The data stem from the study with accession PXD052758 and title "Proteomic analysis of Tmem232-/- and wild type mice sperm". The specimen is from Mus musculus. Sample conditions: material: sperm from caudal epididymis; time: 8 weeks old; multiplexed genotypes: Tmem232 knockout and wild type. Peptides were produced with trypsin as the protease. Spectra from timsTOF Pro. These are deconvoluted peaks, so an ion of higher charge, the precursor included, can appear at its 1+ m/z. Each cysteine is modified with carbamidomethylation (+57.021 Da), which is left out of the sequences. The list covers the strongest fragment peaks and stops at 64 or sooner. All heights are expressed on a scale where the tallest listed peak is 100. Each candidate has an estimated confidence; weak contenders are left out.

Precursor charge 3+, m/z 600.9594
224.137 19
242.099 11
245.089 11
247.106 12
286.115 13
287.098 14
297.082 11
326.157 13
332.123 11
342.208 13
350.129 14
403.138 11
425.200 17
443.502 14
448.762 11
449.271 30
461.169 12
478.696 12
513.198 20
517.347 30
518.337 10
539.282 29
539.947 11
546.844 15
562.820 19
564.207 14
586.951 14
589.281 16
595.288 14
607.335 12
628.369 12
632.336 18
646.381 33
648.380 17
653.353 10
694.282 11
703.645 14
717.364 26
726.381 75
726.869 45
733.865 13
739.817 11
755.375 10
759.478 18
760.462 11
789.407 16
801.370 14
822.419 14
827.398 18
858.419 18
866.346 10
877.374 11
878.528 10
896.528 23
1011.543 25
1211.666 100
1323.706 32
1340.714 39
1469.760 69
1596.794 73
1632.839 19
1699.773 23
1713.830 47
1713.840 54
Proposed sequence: N[Ammonia-loss]AYEESLDHLETLKR
Est. probability: 45%
Other possibilities: none found
Observed mass: 1799.856 Da
Interpreted peaks:
1211.666 → y10
726.381 → y12-H2O²⁺
1469.760 → y12
726.869 → y12-NH3²⁺
1340.714 → y11
646.381 → y5
1323.706 → y11-NH3
517.347 → y4
1011.543 → y8
896.528 → y7
513.198 → b9-NH3²⁺
1632.839 → y13
562.820 → y9²⁺
759.478 → y6
595.288 → parent-NH3³⁺
461.169 → b4
628.369 → y5-H2O
332.123 → b3
448.762 → y7²⁺
878.528 → y7-H2O